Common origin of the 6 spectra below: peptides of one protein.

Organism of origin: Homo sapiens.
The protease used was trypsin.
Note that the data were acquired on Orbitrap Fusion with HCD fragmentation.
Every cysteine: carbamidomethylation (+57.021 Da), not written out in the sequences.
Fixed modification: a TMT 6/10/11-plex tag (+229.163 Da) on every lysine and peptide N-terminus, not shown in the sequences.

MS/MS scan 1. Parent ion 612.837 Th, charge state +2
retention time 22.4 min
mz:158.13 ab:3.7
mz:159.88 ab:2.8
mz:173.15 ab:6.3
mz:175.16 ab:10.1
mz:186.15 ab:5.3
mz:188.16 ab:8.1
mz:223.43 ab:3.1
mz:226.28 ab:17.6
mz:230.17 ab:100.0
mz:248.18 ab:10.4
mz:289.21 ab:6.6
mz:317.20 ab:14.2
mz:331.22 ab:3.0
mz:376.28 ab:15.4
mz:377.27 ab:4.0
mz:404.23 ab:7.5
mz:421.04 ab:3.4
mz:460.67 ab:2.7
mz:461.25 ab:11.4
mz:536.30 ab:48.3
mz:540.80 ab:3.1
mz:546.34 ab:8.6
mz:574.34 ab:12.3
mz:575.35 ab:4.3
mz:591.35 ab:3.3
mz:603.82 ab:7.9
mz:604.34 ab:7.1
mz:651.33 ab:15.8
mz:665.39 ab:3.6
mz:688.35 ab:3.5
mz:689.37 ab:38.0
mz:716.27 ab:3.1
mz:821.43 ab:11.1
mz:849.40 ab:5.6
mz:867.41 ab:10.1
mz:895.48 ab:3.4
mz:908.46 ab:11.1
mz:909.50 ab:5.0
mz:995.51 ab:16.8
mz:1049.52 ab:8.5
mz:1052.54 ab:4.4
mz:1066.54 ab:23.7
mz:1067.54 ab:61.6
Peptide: SSGIDCK
Certainty: 0.99
Fragment assignments:
230.17 whole tag
289.21 a(1)
317.20 b(1)
376.28 y(1)
404.23 b(2)
461.25 b(3)
536.30 y(2)
546.34 a(4)
574.34 b(4)
603.82 precursor-H2O(2+)
651.33 y(3)
689.37 b(5)
821.43 y(5)
849.40 b(6)
908.46 y(6)

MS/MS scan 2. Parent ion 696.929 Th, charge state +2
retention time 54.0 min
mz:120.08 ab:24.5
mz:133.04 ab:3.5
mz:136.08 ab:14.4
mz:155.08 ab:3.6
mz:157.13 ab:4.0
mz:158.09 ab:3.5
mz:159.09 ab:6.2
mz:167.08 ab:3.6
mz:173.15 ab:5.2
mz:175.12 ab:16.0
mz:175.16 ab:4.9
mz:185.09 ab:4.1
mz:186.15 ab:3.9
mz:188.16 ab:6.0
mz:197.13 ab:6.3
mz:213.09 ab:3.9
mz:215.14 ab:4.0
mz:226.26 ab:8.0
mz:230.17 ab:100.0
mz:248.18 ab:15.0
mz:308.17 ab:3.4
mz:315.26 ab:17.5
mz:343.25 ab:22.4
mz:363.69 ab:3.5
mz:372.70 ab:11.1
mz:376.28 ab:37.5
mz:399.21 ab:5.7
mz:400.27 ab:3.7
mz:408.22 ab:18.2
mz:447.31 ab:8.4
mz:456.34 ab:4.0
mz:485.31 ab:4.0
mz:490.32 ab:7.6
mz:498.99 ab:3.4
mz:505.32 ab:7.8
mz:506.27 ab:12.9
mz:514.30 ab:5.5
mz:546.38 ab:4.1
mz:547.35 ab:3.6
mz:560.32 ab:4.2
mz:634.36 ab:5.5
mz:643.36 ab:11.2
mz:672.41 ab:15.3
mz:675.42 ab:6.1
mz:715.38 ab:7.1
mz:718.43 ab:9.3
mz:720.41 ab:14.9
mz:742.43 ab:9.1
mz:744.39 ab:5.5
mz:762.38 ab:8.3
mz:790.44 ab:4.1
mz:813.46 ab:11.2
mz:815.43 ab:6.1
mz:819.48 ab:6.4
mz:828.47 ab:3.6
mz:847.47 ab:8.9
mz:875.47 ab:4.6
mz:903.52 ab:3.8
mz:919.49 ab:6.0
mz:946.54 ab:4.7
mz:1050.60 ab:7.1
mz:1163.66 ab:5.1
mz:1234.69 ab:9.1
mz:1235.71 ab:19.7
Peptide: LFLDEVAK
Certainty: 0.99
Fragment assignments:
120.08 immonium F
230.17 whole tag
315.26 a(1)
343.25 b(1)
376.28 y(1)
447.31 y(2)
490.32 b(2)
546.38 y(3)
675.42 y(4)
718.43 b(4)
790.44 y(5)
819.48 a(5)
847.47 b(5)
903.52 y(6)
946.54 b(6)
1050.60 y(7)

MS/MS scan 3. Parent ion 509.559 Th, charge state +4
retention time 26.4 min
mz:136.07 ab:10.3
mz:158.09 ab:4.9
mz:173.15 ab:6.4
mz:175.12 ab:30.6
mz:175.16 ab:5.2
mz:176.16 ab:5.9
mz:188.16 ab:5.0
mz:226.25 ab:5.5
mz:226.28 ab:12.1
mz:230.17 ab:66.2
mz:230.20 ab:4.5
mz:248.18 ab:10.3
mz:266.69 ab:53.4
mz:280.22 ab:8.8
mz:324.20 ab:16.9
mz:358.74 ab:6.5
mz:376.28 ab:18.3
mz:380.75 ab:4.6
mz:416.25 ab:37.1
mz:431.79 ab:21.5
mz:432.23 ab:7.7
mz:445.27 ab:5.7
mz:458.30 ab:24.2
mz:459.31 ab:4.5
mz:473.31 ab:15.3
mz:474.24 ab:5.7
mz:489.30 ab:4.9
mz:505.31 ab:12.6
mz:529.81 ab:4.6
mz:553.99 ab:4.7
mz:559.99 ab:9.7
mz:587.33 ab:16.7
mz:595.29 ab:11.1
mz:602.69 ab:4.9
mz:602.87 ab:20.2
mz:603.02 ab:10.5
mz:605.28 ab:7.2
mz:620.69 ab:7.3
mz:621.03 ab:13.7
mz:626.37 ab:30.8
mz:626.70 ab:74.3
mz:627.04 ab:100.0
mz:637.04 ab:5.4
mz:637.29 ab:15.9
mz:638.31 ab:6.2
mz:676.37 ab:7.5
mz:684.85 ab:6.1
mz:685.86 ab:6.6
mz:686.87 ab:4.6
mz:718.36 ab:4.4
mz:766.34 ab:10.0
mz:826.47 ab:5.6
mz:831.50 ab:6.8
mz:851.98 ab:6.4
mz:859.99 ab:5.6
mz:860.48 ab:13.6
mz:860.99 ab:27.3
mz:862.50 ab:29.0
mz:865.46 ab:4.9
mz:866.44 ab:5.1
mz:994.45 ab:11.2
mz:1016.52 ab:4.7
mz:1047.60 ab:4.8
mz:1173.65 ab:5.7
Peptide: KEDLNDKEK
Certainty: 0.99
Fragment assignments:
230.17 whole tag
358.74 b(2)(2+)
376.28 y(1)
416.25 b(3)(2+)
431.79 y(3)(2+)
489.30 y(4)(2+)
529.81 b(5)(2+)
553.99 b(8)(3+)
587.33 b(6)(2+)
602.87 y(6)(2+)
831.50 b(3)
1173.65 b(6)

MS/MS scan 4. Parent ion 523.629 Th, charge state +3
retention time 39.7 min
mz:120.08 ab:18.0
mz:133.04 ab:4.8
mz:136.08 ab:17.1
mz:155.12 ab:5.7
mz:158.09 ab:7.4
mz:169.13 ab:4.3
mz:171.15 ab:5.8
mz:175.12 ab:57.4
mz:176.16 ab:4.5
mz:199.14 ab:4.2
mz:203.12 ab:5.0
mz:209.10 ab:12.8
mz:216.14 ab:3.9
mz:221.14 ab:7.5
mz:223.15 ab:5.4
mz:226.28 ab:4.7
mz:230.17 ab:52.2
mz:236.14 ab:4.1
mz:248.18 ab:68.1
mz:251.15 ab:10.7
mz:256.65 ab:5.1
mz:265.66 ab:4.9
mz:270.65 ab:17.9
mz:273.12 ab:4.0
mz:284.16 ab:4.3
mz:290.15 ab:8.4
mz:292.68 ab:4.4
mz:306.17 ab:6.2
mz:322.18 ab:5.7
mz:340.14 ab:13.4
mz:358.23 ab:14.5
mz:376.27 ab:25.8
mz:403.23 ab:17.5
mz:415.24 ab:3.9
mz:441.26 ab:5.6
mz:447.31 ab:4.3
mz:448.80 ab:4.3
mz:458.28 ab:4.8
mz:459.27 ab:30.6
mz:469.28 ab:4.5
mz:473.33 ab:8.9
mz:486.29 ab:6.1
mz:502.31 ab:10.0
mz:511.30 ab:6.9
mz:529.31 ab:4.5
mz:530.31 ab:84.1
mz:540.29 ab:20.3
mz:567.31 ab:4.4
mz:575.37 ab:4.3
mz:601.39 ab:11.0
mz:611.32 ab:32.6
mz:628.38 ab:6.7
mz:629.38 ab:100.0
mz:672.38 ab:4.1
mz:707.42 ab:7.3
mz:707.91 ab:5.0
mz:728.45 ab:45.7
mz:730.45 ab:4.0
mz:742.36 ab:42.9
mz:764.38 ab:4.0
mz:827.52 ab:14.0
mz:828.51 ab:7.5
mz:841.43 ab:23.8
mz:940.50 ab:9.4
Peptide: QTAVVVMAHLDR
Certainty: 0.99
Fragment assignments:
158.09 y(1)-NH3
171.15 VV-CO internal
175.12 y(1)
199.14 VV internal
209.10 AH internal
223.15 HL-CO internal
230.17 whole tag
251.15 HL internal
270.65 y(4)(2+)
273.12 y(2)-NH3
290.15 y(2)
306.17 y(5)(2+)
340.14 MAH internal
358.23 b(1)
403.23 y(3)
441.26 b(2)-H2O
459.27 b(2)
502.31 a(3)
530.31 b(3)
540.29 y(4)
601.39 a(4)
611.32 y(5)
629.38 b(4)
728.45 b(5)
742.36 y(6)
827.52 b(6)
841.43 y(7)
940.50 y(8)

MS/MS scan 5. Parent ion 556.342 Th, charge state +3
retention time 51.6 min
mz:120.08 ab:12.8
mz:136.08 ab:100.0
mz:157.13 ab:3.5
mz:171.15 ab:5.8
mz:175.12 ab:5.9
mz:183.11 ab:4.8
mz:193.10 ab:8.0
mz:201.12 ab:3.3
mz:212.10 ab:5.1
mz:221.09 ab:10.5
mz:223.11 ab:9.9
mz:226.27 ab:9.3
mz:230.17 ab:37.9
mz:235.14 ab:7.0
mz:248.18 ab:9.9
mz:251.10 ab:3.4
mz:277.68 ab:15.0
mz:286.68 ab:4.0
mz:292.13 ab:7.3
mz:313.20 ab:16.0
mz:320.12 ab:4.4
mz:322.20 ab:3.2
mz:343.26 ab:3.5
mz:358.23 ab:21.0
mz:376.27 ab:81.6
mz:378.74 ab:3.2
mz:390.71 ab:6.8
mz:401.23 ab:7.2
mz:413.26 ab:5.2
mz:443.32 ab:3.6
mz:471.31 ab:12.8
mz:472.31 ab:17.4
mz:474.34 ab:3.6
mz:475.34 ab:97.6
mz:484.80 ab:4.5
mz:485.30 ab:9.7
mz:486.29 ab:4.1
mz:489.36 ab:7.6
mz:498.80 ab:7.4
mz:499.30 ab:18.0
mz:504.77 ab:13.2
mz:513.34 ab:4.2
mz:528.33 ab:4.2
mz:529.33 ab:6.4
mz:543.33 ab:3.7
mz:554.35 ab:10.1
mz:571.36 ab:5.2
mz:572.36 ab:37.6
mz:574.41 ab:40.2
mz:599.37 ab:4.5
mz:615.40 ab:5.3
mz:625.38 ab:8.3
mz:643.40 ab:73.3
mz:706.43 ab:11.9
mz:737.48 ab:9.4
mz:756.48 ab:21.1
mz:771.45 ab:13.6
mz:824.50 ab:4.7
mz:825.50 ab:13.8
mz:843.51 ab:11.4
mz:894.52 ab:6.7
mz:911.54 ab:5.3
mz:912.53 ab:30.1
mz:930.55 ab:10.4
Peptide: QITALSSYVVK
Certainty: 0.99
Fragment assignments:
136.08 immonium Y
183.11 LS-H2O internal
201.12 LS internal
223.11 SY-CO internal
230.17 whole tag
251.10 SY internal
358.23 b(1)
376.27 y(1)
443.32 a(2)
471.31 b(2)
475.34 y(2)
554.35 b(3)-H2O
572.36 b(3)
574.41 y(3)
615.40 a(4)
625.38 b(4)-H2O
643.40 b(4)
737.48 y(4)
756.48 b(5)
824.50 y(5)
825.50 b(6)-H2O
843.51 b(6)
911.54 y(6)
912.53 b(7)-H2O
930.55 b(7)

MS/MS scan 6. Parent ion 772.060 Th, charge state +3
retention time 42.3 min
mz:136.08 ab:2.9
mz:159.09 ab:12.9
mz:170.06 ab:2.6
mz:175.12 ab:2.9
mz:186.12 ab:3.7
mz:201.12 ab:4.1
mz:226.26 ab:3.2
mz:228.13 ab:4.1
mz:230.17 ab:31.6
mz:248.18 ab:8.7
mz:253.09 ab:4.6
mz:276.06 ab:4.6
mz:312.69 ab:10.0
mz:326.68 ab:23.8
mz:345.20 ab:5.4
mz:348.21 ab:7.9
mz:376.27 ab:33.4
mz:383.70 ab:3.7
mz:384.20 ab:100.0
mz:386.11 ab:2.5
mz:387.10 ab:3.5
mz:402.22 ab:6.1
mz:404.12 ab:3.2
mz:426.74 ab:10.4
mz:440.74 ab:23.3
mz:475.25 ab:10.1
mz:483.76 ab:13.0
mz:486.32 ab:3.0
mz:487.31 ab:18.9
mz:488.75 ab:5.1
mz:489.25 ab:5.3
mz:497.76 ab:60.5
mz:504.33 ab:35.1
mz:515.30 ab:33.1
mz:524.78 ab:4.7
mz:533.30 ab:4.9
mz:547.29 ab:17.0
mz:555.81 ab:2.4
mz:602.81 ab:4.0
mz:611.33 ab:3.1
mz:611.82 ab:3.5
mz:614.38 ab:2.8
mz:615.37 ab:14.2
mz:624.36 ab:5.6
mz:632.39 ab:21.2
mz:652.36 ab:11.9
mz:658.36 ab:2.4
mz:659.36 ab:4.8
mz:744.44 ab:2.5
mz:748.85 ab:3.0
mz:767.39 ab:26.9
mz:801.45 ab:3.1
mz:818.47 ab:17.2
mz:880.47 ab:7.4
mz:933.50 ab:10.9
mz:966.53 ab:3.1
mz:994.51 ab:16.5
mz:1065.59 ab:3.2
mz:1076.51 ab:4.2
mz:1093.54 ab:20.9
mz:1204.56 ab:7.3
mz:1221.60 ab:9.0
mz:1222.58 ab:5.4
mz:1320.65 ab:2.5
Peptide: DGLHDLNVQCDWQQK
Certainty: 0.99
Fragment assignments:
159.09 immonium W
228.13 LN internal
230.17 whole tag
253.09 HD internal
276.06 CD internal
326.68 b(4)(2+)
345.20 b(1)
376.27 y(1)
384.20 b(5)(2+)
402.22 b(2)
404.12 QCD internal
440.74 b(6)(2+)
486.32 y(2)-H2O
487.31 a(3)
488.75 b(7)-H2O(2+)
489.25 b(7)-NH3(2+)
497.76 b(7)(2+)
504.33 y(2)
515.30 b(3)
547.29 b(8)(2+)
602.81 b(9)-NH3(2+)
611.33 b(9)(2+)
614.38 y(3)-H2O
615.37 y(3)-NH3
624.36 a(4)
632.39 y(3)
652.36 b(4)
748.85 b(11)(2+)
767.39 b(5)
801.45 y(4)-NH3
818.47 y(4)
880.47 b(6)
933.50 y(5)
966.53 a(7)
994.51 b(7)
1204.56 y(7)-NH3
1221.60 y(7)
1320.65 y(8)

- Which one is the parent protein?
  E3 ubiquitin-protein ligase HERC2 (HERC2, O95714).